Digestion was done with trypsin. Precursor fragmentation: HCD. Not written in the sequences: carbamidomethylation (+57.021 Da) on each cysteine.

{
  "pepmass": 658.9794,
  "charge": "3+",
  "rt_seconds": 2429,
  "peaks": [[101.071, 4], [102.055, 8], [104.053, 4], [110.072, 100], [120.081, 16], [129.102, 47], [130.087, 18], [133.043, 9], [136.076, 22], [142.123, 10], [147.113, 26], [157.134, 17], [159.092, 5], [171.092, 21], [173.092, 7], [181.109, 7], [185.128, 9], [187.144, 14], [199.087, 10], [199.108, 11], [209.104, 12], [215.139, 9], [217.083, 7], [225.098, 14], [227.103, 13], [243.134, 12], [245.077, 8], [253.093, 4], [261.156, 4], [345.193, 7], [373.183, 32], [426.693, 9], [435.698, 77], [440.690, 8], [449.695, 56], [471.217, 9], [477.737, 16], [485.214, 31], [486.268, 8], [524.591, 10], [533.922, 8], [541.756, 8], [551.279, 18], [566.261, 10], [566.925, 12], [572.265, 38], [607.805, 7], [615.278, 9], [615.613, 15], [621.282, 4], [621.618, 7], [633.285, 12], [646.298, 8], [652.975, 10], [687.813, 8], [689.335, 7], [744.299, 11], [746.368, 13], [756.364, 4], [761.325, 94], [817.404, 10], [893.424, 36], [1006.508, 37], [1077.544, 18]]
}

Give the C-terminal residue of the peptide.
L/I = leucine or isoleucine.

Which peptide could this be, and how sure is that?
RTDLCDHALHRSHDEL
Confidence in the match: 99%

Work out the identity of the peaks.
E immonium (102.055); H immonium (110.072); C(cam) immonium (133.043); AL-CO internal (157.134); HA-CO internal (181.109); AL internal (185.128); HA internal (209.104); TD internal (217.083); SH internal (225.098); y2-H2O+ (243.134); DE internal (245.077); DH internal (253.093); b3+ (373.183); b7-H2O++ (440.690); b7++ (449.695); b8++ (485.214); b4+ (486.268); b9++ (541.756); y10++ (607.805); b5+ (646.298); precursor-H2O+++ (652.975); b6-NH3+ (744.299); y6+ (756.364); b6+ (761.325); y7+ (893.424); y8+ (1006.508); y9+ (1077.544)

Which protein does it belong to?
Protein canopy homolog 2 (Cnpy2, Q9QXT0), residues 167 to 182.